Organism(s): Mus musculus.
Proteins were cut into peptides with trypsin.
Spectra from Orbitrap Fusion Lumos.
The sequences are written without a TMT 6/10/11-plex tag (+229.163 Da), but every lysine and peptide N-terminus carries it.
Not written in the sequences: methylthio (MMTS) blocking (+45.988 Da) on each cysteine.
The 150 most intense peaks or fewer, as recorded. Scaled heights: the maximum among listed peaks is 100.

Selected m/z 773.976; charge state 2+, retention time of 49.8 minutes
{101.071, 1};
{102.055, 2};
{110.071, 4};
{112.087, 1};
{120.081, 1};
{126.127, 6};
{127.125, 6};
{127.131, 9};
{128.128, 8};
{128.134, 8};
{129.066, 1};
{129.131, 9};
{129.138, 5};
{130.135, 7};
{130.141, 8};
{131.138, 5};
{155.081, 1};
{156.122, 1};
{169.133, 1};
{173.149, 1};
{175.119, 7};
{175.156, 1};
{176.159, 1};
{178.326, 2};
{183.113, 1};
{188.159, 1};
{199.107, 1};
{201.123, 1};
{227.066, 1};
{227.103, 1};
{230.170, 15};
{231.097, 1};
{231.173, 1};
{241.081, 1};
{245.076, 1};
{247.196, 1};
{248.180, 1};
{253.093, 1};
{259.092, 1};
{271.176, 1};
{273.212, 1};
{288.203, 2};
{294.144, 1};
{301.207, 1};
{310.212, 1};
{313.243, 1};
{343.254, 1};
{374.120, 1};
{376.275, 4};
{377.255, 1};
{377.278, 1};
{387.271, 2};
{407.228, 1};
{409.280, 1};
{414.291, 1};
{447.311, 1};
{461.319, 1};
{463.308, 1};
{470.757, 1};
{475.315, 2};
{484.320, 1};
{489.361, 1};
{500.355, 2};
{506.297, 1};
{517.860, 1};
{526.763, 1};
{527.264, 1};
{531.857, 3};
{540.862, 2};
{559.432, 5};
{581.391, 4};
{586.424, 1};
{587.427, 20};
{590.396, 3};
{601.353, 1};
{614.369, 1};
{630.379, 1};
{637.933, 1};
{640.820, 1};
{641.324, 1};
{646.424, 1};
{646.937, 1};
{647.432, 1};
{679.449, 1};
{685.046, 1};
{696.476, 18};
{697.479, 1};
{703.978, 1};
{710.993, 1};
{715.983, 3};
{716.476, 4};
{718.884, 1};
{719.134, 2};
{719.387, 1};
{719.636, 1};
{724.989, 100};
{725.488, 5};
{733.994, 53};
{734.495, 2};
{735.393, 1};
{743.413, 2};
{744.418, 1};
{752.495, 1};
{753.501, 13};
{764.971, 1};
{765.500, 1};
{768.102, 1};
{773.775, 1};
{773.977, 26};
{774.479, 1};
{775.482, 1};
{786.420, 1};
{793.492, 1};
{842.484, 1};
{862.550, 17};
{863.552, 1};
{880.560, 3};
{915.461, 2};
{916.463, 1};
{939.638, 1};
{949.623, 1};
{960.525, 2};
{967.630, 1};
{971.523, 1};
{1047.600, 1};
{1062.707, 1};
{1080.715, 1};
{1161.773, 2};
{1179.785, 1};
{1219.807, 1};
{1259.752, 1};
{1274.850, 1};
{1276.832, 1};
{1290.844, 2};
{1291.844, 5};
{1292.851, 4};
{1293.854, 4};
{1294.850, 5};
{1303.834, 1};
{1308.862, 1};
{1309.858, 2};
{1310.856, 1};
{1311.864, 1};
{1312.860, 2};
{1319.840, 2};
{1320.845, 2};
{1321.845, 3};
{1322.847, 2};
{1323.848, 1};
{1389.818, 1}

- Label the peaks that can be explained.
  724.989 precursor-H3PO4++, 773.977 precursor++, 587.427 b1, 696.476 y6, 862.550 y8-H3PO4, 230.170 tag ion, 753.501 b3-H3PO4, 127.131 reporter ion, 129.131 reporter ion, 130.141 reporter ion, 128.134 reporter ion, 128.128 reporter ion, 175.119 y1, 130.135 reporter ion, 127.125 reporter ion, 126.127 reporter ion, 559.432 a1, 131.138 reporter ion, 725.488 precursor-H3PO4++ isotope, 129.138 reporter ion, 581.391 b7-H3PO4++, 531.857 b6-H3PO4++, 960.525 y8, 475.315 b5-H3PO4++, 500.355 y4, 1161.773 b7-H3PO4, 387.271 y3, 288.203 y2, 1274.850 b8-H3PO4, 637.933 b8-H3PO4++, 1062.707 b6-H3PO4, 863.552 y8-H3PO4 isotope, 271.176 y2-NH3, 630.379 b7++, 231.173 tag ion isotope, 949.623 b5-H3PO4, 310.212 internal-PVL, 112.087 Imm-R-NH3, 774.479 precursor++ isotope, 1259.752 b7, 409.280 internal-PVLV, 697.479 y6 isotope, 764.971 precursor-H2O++, 679.449 y6-NH3, 1047.600 b5, 765.500 y7-H3PO4

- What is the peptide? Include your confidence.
  1) KPS(+79.97)PVLVLR, probability 99%

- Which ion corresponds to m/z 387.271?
  The signal at m/z 387.271 corresponds to y3, namely the last 3 residues (VLR), charge 1+.